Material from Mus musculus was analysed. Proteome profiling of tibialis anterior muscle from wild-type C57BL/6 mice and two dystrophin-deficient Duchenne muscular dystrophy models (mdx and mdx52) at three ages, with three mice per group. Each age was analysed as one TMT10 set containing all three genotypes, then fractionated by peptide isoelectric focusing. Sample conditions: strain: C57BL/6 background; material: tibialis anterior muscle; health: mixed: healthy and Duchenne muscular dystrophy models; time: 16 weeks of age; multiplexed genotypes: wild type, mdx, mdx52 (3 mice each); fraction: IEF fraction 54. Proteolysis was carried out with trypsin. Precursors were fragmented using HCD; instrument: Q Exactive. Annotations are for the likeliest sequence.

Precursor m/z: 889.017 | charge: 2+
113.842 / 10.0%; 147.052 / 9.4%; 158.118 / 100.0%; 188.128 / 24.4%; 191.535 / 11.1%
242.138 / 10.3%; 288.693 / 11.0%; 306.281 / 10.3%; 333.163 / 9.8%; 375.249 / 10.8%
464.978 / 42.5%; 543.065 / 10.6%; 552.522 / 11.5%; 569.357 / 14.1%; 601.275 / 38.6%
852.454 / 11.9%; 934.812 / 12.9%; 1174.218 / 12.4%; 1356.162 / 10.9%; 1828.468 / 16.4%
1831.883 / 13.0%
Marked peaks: none
Sequence: no peptide assigned